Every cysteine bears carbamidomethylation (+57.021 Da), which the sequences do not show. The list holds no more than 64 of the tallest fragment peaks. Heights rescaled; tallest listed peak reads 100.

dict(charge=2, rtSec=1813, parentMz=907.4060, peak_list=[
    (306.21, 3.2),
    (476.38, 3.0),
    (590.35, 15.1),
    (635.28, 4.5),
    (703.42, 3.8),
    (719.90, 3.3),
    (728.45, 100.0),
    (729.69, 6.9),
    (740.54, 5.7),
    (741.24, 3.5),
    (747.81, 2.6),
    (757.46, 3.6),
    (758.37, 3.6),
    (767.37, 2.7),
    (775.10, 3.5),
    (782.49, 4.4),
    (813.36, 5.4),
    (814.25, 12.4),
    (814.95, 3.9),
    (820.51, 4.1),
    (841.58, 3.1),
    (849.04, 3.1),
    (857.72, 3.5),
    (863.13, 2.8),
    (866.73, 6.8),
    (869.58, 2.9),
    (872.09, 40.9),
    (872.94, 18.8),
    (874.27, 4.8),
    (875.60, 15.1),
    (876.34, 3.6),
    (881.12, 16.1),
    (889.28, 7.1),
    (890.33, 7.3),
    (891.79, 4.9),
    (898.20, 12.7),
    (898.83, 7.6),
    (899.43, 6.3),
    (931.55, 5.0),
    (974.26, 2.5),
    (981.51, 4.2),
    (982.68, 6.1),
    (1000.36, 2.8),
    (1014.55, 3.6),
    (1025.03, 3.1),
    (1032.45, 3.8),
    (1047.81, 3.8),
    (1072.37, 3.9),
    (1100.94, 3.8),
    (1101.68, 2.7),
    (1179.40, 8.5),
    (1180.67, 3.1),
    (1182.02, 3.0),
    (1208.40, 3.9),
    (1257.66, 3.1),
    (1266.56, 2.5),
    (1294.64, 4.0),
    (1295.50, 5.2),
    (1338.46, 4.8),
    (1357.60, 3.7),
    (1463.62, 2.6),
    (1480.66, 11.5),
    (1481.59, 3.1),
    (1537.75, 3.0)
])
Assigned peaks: y4 at 476.38; y5 at 590.35; y6 at 703.42; y8 at 931.55; y9 at 1032.45; y10 at 1179.40; y11 at 1294.64; y13 at 1480.66; y14(2+) at 814.25; b5 at 635.28; b11 at 1338.46; y9-H2O at 1014.55; y13-NH3 at 1463.62; a2 at 306.21; precursor-H2O(2+) at 898.20; y13 M+1 at 1481.59
Putative peptide: WFGEDM(ox)TNNINSEIK 99%
Mods: oxidation on M6
Elemental formula: C78H116N20O28S
Calculated monoisotopic mass: 1812.7989 Da
Explained intensity: 22%
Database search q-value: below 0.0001
Order taken from the database: G3-E4, S12-K15

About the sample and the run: The specimen is from Eubacterium limosum. Recorded for this sample: strain: ATCC 8486; genome: CP019962.1; material: cells; treatment: gamma-butyrobetaine as growth substrate; dose: 50 mM; medium: defined anaerobic low salt medium. The protease here was trypsin. MS/MS acquired on Orbitrap Fusion. MS2 resolution: low (0.5 m/z tolerance).